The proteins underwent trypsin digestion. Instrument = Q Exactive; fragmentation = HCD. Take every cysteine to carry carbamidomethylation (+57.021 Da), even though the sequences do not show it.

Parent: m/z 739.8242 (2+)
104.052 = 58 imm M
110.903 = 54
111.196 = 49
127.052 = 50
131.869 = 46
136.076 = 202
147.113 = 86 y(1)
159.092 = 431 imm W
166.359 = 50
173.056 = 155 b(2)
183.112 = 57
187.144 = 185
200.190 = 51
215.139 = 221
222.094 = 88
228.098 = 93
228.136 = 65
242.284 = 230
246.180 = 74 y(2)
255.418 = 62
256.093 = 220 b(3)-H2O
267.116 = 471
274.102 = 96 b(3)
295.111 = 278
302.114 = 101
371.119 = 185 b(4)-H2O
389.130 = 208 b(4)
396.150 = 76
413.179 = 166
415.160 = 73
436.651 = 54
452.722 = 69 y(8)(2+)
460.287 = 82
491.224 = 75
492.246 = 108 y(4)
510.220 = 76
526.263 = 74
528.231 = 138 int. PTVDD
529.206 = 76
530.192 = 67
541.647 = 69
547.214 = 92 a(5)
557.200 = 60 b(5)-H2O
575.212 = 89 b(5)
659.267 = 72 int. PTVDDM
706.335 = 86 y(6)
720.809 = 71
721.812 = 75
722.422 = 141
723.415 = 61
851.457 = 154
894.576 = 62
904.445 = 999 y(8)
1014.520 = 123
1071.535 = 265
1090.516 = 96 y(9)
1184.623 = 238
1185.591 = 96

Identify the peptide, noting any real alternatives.
1. DGTDWPTVDDMVK - secure

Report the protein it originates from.
MAP3K-like protein kinase (C7A10.410, O23190, Arabidopsis thaliana), residues 516 to 528 (other genes whose proteins hold it: 4).

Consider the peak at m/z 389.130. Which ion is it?
You are looking at b(4) at m/z 389.130, which corresponds to the first 4 residues (DGTD), charge 1+.